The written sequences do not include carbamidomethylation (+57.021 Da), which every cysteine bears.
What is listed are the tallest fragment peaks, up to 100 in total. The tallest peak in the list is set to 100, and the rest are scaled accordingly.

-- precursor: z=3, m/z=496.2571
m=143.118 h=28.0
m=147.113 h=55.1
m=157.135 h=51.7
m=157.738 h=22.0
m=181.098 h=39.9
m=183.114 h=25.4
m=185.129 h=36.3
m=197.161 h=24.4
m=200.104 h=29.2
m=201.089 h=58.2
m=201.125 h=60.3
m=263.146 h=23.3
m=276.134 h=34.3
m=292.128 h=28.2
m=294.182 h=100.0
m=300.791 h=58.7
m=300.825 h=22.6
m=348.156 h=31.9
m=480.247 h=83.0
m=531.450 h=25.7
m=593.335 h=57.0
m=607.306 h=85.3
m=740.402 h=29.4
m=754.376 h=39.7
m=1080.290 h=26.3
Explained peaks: y1 (147.11); a2 (157.14); b2 (185.13); y2 (294.18); int EAF (348.16); y4 (480.25); y5 (593.34); y6 (740.40)
ID: ALYQAEAFIADFK [99%]
Monoisotopic mass: 1485.7504 Da | Mass error: -0.6 ppm | Matched intensity: 41% | Backbone bonds with an ion: 6 of 12 | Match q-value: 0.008 | Taxon: Rattus norvegicus | Measured neutral mass: 1485.749 Da

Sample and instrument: The material is from Rattus norvegicus. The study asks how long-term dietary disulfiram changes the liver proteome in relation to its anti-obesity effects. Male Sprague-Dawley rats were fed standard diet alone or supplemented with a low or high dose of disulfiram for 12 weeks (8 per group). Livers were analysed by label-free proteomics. The sample: strain: Sprague-Dawley; material: liver; treatment: none (standard diet alone); dose: 0 mg/kg body weight; medium: standard diet; time: 12 weeks. Digestion of the proteins employed trypsin. Data were collected with HCD fragmentation on Q Exactive.